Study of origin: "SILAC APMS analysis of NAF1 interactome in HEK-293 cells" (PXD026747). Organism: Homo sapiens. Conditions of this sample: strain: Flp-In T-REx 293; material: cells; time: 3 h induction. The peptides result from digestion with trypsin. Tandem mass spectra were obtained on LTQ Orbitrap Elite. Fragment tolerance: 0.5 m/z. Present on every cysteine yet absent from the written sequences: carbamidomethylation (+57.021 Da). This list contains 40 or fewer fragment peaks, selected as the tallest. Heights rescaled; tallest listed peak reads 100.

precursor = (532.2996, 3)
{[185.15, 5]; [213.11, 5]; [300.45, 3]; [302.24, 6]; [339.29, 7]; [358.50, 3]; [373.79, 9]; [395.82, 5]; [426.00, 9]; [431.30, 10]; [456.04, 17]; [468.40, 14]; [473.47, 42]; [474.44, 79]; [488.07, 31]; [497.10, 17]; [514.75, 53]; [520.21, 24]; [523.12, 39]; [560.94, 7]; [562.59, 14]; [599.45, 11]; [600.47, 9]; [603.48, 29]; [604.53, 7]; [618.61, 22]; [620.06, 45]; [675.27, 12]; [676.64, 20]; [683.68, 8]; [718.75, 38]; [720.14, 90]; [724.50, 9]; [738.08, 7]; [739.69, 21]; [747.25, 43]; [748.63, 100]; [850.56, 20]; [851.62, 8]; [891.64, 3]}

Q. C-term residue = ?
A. Lysine, i.e. K.

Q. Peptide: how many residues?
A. 17 amino acid residues.

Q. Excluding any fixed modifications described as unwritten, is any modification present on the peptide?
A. Yes. What should be reported: a SILAC label on K17.

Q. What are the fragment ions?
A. 603.48 [y7]; 302.24 [y7++]; 456.04 [y10++ +GHL]; 562.59 [y12++ +NV]; 620.06 [y13++ +D]; 676.64 [y14++ +L]; 720.14 [y15++ +S]; 748.63 [y16++ +G]; 497.10 [b10++]; 339.29 [b4-H2O]; 431.30 [b9-H2O++]; 604.53 [y7 iso1]

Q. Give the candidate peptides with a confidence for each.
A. VGSLDNVGHLPAGGAVK(+4)
Match probability: 99%

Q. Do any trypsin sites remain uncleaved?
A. Missed cleavages: none.

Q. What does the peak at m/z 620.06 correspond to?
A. The signal at m/z 620.06 corresponds to y13++, namely the last 13 residues (DNVGHLPAGGAVK), charge 2+.